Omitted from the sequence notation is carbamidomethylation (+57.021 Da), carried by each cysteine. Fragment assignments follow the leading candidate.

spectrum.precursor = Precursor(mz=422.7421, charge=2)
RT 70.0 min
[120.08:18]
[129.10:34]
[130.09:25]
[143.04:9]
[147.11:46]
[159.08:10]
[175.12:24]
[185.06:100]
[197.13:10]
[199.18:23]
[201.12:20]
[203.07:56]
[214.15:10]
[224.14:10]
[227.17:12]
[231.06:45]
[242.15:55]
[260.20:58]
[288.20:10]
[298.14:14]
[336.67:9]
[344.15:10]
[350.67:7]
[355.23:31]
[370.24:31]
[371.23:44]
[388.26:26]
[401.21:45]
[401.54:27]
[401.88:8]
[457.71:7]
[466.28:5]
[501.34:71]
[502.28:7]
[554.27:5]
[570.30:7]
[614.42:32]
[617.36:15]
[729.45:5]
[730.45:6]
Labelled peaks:
129.10 → y1-H2O
130.09 → y1-NH3
147.11 → y1
199.18 → internal-LL-CO
203.07 → a2
214.15 → internal-LQ-CO
227.17 → internal-LL
231.06 → b2
242.15 → internal-LQ
260.20 → y2
344.15 → b3
355.23 → internal-LLQ
370.24 → y3-H2O
371.23 → y3-NH3
388.26 → y3
501.34 → y4
614.42 → y5
729.45 → y6
Putative peptide: DDLLQLK - 0.99
Chemical formula: C37H65N9O13; Monoisotopic mass: 843.4702 Da; Mass error: -0.6 ppm; Matched intensity: 62%; Cleavages seen: 6 of 6; Source protein: T-complex protein 1 subunit eta (CCT7, Q99832); Location: 187-193; Protein's organism: Homo sapiens; Cleavage: one end was not made by the enzyme; Order taken from the database: none

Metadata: Species in the dataset: Homo sapiens and Mus musculus. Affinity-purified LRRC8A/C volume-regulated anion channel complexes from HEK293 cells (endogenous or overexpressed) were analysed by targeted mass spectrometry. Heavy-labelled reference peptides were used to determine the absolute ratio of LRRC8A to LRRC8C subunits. Protein digestion was performed with trypsin. Instrument for these spectra: Orbitrap Exploris 480.